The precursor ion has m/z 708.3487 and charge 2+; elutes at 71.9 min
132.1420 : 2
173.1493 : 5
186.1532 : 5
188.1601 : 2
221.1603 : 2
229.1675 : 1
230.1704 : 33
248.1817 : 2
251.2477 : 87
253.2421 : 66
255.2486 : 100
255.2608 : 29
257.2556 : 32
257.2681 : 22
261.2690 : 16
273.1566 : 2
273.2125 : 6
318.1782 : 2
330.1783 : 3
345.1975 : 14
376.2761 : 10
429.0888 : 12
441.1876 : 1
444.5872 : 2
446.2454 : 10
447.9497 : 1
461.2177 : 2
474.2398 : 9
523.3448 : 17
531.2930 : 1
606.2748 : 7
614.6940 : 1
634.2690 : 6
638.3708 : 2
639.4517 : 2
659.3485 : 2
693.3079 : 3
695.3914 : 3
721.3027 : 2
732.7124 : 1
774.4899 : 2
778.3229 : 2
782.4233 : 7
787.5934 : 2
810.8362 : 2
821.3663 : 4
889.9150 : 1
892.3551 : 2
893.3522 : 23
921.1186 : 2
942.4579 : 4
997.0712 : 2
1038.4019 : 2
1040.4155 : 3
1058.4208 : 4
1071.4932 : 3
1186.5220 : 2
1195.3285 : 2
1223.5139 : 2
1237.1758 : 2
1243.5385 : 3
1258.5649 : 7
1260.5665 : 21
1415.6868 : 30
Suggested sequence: [TMT6plex]-DEC[Carbamidomethyl]SGDFK[TMT6plex] (confidence 99%)
Molecular formula: C54[13C]8H96N12[15N]2O21S | Share of listed intensity explained: 29% | Backbone bonds with an ion: 7 of 7 | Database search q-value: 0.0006 | From protein: Annexin (A0A3Q2CQ09) | Organism: Cyprinodon variegatus
Fragment assignments:
132.1420 : 2 (?)
173.1493 : 5 (?)
186.1532 : 5 (?)
188.1601 : 2 (?)
221.1603 : 2 (?)
229.1675 : 1 (?)
230.1704 : 33 (cleaved tag)
248.1817 : 2 (?)
251.2477 : 87 (?)
253.2421 : 66 (?)
255.2486 : 100 (?)
255.2608 : 29 (?)
257.2556 : 32 (?)
257.2681 : 22 (?)
261.2690 : 16 (?)
273.1566 : 2 (?)
273.2125 : 6 (?)
318.1782 : 2 (?)
330.1783 : 3 (?)
345.1975 : 14 (b1)
376.2761 : 10 (y1)
429.0888 : 12 (?)
441.1876 : 1 (?)
444.5872 : 2 (?)
446.2454 : 10 (a2)
447.9497 : 1 (?)
461.2177 : 2 (?)
474.2398 : 9 (b2)
523.3448 : 17 (y2)
531.2930 : 1 (?)
606.2748 : 7 (a3)
614.6940 : 1 (?)
634.2690 : 6 (b3)
638.3708 : 2 (y3)
639.4517 : 2 (?)
659.3485 : 2 (?)
693.3079 : 3 (a4)
695.3914 : 3 (y4)
721.3027 : 2 (b4)
732.7124 : 1 (?)
774.4899 : 2 (?)
778.3229 : 2 (b5)
782.4233 : 7 (y5)
787.5934 : 2 (?)
810.8362 : 2 (?)
821.3663 : 4 (?)
889.9150 : 1 (?)
892.3551 : 2 (?)
893.3522 : 23 (b6)
921.1186 : 2 (?)
942.4579 : 4 (y6)
997.0712 : 2 (?)
1038.4019 : 2 (?)
1040.4155 : 3 (b7)
1058.4208 : 4 (?)
1071.4932 : 3 (y7)
1186.5220 : 2 (?)
1195.3285 : 2 (?)
1223.5139 : 2 (?)
1237.1758 : 2 (?)
1243.5385 : 3 (?)
1258.5649 : 7 (?)
1260.5665 : 21 (?)
1415.6868 : 30 (p)

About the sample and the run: The biological material was derived from Cyprinodon variegatus. Proteins were subjected to digestion with trypsin. The experiment used LTQ Orbitrap Elite as its mass spectrometer.